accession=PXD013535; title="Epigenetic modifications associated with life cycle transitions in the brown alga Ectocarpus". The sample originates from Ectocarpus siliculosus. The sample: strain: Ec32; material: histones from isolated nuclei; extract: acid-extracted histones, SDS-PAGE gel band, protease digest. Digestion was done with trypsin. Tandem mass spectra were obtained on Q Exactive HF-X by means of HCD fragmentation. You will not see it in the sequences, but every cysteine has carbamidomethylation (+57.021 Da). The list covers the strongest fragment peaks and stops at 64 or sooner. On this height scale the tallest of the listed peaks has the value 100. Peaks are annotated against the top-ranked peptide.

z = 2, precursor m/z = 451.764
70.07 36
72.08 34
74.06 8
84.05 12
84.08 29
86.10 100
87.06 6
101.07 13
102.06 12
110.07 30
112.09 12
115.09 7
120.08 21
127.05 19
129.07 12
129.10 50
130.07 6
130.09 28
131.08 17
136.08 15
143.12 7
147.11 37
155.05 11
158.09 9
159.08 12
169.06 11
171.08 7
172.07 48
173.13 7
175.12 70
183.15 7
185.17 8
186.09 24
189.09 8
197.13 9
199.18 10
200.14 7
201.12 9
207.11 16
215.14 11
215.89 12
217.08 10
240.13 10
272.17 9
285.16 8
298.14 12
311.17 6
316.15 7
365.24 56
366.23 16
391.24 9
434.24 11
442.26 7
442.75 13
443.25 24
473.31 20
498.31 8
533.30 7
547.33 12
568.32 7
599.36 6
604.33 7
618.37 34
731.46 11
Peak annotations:
147.11,y1
391.24,y3
547.33,y4
618.37,y5
731.46,y6
366.23,y6^2+
172.07,b2
285.16,b3
129.10,y1-H2O
130.09,y1-NH3
155.05,b2-NH3
442.75,precursor-H2O^2+
443.25,precursor-NH3^2+
70.07,imm(P)
84.08,imm(K-NH3)
86.10,imm(L/I)
87.06,imm(N)
112.09,imm(R-NH3)
120.08,imm(F)
First choice: GNLARPFK
Confidence in the match: very strong, 99%
Next best: n/a
PTMs: none | Calculated mass: 901.5134 Da | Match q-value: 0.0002 | Source protein: Uncharacterized protein (Esi_0016_0005, D7FLG4) | Residues: 190-197 | Species: Ectocarpus siliculosus | Observed mass: 901.513 Da | Stretches of unproven order: G1-N2, P6-F7